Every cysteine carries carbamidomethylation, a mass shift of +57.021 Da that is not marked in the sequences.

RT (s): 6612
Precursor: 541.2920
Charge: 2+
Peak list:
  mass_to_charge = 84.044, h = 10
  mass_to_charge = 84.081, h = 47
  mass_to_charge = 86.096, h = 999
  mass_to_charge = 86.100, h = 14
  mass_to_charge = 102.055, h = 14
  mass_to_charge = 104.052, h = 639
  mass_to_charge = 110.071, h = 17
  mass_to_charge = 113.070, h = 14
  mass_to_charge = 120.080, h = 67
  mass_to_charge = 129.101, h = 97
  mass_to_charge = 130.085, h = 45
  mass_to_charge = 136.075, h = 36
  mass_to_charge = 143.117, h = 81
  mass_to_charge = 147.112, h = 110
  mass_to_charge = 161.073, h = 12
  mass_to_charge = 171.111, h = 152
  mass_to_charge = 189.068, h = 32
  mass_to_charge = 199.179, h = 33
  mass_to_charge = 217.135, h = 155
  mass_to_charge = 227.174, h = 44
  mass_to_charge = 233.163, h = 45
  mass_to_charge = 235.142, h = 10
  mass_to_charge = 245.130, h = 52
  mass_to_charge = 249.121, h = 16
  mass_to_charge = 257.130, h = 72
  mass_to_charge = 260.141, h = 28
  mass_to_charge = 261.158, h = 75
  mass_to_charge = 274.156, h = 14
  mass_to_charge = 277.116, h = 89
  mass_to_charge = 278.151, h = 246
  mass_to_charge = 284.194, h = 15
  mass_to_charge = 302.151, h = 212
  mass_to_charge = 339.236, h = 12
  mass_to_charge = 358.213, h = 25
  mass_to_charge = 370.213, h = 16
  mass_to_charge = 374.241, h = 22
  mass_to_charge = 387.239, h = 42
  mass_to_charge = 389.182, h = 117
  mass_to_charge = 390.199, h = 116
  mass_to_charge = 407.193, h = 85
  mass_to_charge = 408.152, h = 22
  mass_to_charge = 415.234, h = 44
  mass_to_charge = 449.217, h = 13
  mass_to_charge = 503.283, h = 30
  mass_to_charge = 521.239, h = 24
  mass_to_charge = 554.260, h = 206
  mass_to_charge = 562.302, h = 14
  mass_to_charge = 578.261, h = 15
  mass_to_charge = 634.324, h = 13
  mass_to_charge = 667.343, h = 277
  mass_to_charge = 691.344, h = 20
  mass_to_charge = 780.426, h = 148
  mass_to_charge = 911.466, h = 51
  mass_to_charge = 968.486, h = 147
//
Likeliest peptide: LGMILFEMK
Match probability: 0.99
Mods: none
Formula: C50H84N10O12S2
Monoisotopic mass: 1080.5712 Da
Precursor mass error: -1.6 ppm
Share of listed intensity explained: 94%
Bond coverage: 8 of 8
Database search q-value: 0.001
Order not shown by the fragments: none
Fragment assignments: 147.11 [y1] | 278.15 [y2] | 407.19 [y3] | 554.26 [y4] | 667.34 [y5] | 780.43 [y6] | 911.47 [y7] | 968.49 [y8] | 171.11 [b2] | 302.15 [b3] | 415.23 [b4] | 129.10 [y1-H2O] | 130.09 [y1-NH3] | 260.14 [y2-H2O] | 389.18 [y3-H2O] | 143.12 [a2] | 274.16 [a3] | 387.24 [a4] | 161.07 [internal-GM-CO] | 189.07 [internal-GM] | 199.18 [internal-IL-CO] | 217.14 [internal-MI-CO] | 227.17 [internal-IL] | 233.16 [internal-LF-CO] | 245.13 [internal-MI] | 249.12 [internal-FE-CO] | 261.16 [internal-LF] | 277.12 [internal-FE] | 358.21 [internal-MIL] | 374.24 [internal-ILF] | 390.20 [internal-LFE] | 503.28 [internal-ILFE] | 521.24 [internal-LFEM] | 84.04 [immonium E-H2O] | 84.08 [immonium K-NH3] | 86.10 [immonium L/I] | 102.06 [immonium E] | 104.05 [immonium M] | 120.08 [immonium F]

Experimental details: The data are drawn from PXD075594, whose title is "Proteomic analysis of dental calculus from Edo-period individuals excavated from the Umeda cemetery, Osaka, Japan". Calculus (<10 mg) decalcified with EDTA (Tryps-IN protocol); EDTA supernatant and washed pellet fractions digested with trypsin and Lys-C, C18 StageTip cleanup; LC-MS/MS on Orbitrap Q Exactive Plus. Experimental condition: organism: Homo sapiens; material: dental calculus (archaeological). The proteins underwent trypsin digestion. Instrument: Q Exactive Plus, HCD.